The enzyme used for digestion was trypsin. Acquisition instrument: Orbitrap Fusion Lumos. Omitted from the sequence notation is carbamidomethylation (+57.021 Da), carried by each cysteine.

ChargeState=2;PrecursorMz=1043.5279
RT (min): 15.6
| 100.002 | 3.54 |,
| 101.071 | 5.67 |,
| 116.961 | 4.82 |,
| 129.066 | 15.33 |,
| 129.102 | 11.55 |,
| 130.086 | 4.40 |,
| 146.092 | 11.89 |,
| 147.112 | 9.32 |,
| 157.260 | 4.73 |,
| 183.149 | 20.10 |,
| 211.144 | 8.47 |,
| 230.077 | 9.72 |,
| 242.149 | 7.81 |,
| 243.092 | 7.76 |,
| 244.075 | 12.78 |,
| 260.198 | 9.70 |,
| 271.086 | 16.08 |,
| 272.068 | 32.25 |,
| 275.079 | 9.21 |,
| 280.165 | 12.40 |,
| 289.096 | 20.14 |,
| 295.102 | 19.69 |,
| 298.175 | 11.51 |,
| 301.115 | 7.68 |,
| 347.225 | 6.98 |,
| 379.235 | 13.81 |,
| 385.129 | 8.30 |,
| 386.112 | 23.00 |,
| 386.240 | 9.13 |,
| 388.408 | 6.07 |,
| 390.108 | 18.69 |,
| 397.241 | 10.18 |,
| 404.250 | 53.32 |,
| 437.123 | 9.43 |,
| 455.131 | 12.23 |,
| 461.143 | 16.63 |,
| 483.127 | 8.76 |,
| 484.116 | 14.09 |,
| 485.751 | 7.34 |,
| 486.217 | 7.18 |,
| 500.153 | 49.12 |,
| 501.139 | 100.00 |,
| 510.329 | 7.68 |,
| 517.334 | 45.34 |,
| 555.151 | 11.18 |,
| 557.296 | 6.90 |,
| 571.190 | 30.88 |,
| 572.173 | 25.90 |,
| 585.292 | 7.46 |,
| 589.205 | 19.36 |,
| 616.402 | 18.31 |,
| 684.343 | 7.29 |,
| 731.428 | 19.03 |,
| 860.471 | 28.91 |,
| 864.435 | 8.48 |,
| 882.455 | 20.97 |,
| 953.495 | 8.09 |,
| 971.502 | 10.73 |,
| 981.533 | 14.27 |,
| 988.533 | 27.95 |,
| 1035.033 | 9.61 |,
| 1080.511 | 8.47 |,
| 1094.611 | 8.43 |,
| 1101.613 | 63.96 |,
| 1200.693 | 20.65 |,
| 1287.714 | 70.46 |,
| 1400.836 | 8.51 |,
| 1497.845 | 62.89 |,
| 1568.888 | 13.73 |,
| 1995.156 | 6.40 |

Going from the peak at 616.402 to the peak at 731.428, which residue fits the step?
The distance between the peaks is 115.026, which fits the residue mass of aspartate (D), 115.027.

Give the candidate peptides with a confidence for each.
QCNDAPISVLQEDIVGSLK, 0.95

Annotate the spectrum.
{"101.071": "a1", "129.102": "y1-H2O", "130.086": "y1-NH3", "147.112": "y1", "183.149": "int(PI-CO)", "211.144": "int(PI)", "230.077": "int(ND)", "242.149": "int(LQ)", "260.198": "y2", "271.086": "b2-H2O", "272.068": "b2-NH3", "275.079": "int(CN)", "280.165": "int(PIS-H2O)", "289.096": "b2", "298.175": "int(PIS)", "301.115": "int(NDA)", "347.225": "y3", "385.129": "b3-H2O", "386.112": "b3-NH3", "386.240": "y4-H2O", "390.108": "int(CND)", "397.241": "int(PISV)", "404.250": "y4", "461.143": "int(CNDA)", "486.217": "int(LQED)", "500.153": "b4-H2O", "501.139": "b4-NH3", "510.329": "int(PISVL)", "571.190": "b5-H2O", "572.173": "b5-NH3", "589.205": "b5", "616.402": "y6", "731.428": "y7", "860.471": "y8", "971.502": "y9-NH3", "988.533": "y9", "1080.511": "b10-H2O", "1101.613": "y10", "1200.693": "y11", "1287.714": "y12", "1497.845": "y14", "1568.888": "y15"}

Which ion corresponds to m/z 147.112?
Assignment for m/z 147.112: y1, i.e. the last residue (K), charge 1+.